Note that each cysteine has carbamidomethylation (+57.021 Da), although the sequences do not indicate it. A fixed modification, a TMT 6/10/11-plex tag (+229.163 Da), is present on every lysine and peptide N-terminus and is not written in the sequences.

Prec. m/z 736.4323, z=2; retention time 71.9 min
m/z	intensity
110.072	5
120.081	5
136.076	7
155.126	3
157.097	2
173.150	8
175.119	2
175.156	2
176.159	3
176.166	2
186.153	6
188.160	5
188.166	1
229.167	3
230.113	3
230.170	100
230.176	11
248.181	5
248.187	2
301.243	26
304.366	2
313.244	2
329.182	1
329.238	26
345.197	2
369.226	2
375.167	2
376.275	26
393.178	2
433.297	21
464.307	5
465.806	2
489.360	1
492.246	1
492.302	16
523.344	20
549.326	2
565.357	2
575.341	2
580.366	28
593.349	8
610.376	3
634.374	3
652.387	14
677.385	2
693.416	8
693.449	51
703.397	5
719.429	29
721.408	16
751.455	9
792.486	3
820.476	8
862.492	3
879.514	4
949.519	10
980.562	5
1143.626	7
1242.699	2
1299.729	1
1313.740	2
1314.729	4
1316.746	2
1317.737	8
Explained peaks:
- F immonium, 120.081
- Y immonium, 136.076
- cleaved tag, 230.170
- a1, 301.243
- TQV internal, 329.182
- b1, 329.238
- YTQ-H2O internal, 375.167
- y1, 376.275
- YTQ internal, 393.178
- a2, 464.307
- YTQV internal, 492.246
- b2, 492.302
- y2, 523.344
- a3, 565.357
- b3-H2O, 575.341
- b3, 593.349
- y3-H2O, 634.374
- y3, 652.387
- a4, 693.416
- b4-H2O, 703.397
- b4, 721.408
- y4, 751.455
- a5, 792.486
- b5, 820.476
- y5-NH3, 862.492
- y5, 879.514
- b6, 949.519
- y6, 980.562
- y7, 1143.626
First choice: VYTQVEFK (99%)
Calculated monoisotopic mass: 1470.8488 Da; Explained intensity: 60%; Backbone bonds with an ion: 7 of 7; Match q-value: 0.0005; Protein's organism: Homo sapiens

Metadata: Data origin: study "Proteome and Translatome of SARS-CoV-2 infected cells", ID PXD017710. Sample organism: Homo sapiens. Conditions of this sample: run type: fraction series; material: cells; fraction: 5. The protease used was trypsin. For these measurements the instrument was Q Exactive HF and fragmentation was done by HCD.